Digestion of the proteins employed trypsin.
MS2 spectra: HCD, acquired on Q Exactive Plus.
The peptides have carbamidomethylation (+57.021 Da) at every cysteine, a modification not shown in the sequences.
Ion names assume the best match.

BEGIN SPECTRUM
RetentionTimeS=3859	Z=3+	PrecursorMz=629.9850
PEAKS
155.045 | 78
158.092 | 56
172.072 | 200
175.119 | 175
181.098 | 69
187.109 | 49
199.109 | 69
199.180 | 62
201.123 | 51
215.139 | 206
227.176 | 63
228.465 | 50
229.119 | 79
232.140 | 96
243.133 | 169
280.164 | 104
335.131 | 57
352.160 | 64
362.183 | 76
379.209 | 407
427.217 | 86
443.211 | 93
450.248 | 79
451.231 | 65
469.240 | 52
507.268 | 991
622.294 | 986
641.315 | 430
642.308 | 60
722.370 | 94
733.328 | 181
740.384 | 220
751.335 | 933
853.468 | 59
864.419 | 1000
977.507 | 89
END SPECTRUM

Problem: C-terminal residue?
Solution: R, that is, arginine.

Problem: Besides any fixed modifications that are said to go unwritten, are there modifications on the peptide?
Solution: Nope.

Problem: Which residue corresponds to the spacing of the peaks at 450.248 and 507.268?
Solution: The match is glycine (G): gap 57.020, residue mass 57.021.

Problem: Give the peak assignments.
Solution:
175.12	y1 +R
232.14	y2 +G
379.21	y3 +F
450.25	y4 +A
507.27	y5 +G
622.29	y6 +D
751.34	y7 +E
864.42	y8 +L
977.51	y9 +I
172.07	b2 +GN
469.24	b5 +PTV
158.09	y1-NH3
362.18	y3-NH3
733.33	y7-H2O
155.05	b2-NH3
352.16	b4-H2O
451.23	b5-H2O
181.10	int. PT-H2O
199.11	int. PT
199.18	int. IL-CO
201.12	int. TV
215.14	int. LE-CO
227.18	int. IL
229.12	int. VE
243.13	int. LE
427.22	int. PTVE
443.21	int. VEVD
641.32	int. PTVEVD

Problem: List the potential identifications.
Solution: GNPTVEVDVILEDGAFGR [99%]

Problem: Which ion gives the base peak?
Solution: The peak at m/z 864.419 is the ion y8, which here means the last 8 residues (LEDGAFGR), charge 1+.